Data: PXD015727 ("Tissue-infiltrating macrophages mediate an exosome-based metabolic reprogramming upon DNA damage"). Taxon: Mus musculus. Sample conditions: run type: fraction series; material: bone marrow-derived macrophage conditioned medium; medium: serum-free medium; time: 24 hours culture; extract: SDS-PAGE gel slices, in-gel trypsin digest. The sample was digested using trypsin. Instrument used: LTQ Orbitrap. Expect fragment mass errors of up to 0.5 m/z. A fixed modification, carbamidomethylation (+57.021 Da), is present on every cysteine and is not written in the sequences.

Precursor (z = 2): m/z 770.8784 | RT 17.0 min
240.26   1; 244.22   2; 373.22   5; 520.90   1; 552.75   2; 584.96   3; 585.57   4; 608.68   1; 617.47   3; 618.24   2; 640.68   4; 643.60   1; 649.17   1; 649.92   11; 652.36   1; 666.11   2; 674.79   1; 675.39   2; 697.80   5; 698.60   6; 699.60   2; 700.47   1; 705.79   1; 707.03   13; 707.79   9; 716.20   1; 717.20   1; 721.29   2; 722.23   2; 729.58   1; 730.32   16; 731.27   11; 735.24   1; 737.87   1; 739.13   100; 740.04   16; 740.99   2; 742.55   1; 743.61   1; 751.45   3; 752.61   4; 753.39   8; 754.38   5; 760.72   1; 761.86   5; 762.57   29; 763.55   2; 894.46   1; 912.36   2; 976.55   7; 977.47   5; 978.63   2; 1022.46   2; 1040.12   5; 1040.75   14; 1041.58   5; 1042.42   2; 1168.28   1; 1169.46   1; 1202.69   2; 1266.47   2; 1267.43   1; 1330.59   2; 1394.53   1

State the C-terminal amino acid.
The residue is lysine (K).

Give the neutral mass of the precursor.
1539.742 Da = 2 × (m/z − 1.00728).

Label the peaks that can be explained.
373.22 b3, 584.96 y9^2, 640.68 y10-H2O^2, 698.60 y5-H2O, 699.60 y5-H2O M+1, 761.86 prec-H2O^2, 1040.75 y8, 1041.58 y8 M+1

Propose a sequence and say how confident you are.
NEEKPVQM[+15.9949]M[+15.9949]FKK
Match confidence: very high

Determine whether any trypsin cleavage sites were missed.
missed=1; after K11.

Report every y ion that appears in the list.
y8 and y9.

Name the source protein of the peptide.
Serpin B6 (Serpinb6, Q60854), residues 194 to 205; number of other genes with the same peptide: 1.